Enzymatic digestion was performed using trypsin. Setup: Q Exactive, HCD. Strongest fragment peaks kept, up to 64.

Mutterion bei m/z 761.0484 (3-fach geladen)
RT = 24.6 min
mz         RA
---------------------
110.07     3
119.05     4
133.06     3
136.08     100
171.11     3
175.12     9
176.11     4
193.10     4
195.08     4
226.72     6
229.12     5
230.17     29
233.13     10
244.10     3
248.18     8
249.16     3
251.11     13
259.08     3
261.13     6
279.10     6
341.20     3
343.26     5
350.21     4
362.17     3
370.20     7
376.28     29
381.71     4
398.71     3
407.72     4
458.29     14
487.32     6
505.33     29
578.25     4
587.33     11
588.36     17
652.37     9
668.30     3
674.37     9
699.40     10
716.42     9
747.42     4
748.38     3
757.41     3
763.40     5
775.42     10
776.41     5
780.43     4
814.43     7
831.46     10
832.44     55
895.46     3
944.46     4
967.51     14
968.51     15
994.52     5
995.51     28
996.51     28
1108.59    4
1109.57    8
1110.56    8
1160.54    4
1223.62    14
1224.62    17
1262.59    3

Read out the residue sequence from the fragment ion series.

The neutral mass calculated from the precursor m/z 761.0484 and charge 3+ is 2280.123 Da.

y-ion ladder, read starting at the C-terminus, from H2O plus a proton (19.018):
y1 376.28: +357.26 = K(+229.16)
y2 505.33: +129.05 = E
y3 652.37: +147.04 = M(+15.99)
y4 780.43: +128.06 = Q
y5 895.46: +115.03 = D
Last y ion to whole peptide (MH+): 1385.67 = residues not identified by this step

The b ladder begins at 1.007 (a proton) and is read from the N-terminus:
b1 343.26: +342.25 = L/I with the terminal +229.16
b2 458.29: +115.03 = D
b3 587.33: +129.04 = E
b4 674.37: +87.04 = S
b5 775.42: +101.05 = T
b6 832.44: +57.02 = G
b7 995.51: +163.07 = Y
b8 1108.59: +113.08 = L/I
b9 1223.62: +115.03 = D

Joining the ladders at b 1223.62 and y 895.46: 163.06 = Y

Peptide: [TMT6plex]-LDESTGYIDYDQM[Oxidation]EK[TMT6plex] | calculated mass: 2280.087 Da. These steps cannot tell L from I.

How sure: near certain, 99%
Interpreted peaks: 136.08 Y immonium, 832.44 b(6)+, 376.28 y(1)+, 505.33 y(2)+, 230.17 intact tag, 996.51 b(7)+ 13C, 995.51 b(7)+, 1224.62 b(9)+ 13C, 588.36 y(3)-CH4SO+, 968.51 a(7)+ 13C, 967.51 a(7)+, 1223.62 b(9)+, 458.29 b(2)+, 251.11 int. DY-CO, 587.33 b(3)+, 831.46 y(5)-CH4SO+, 775.42 b(5)+, 674.37 b(4)+, 652.37 y(3)+, 716.42 y(4)-CH4SO+, 814.43 b(6)-H2O+, 487.32 y(2)-H2O+, 279.10 int. DY, 776.41 b(5)+ 13C, 994.52 y(6)-CH4SO+, 343.26 b(1)+, 229.12 int. ID, 763.40 y(4)-NH3+, 747.42 a(5)+, 780.43 y(4)+, 381.71 y(4)-H2O++, 1108.59 b(8)+, 895.46 y(5)+, 244.10 int. DQ, 757.41 b(5)-H2O+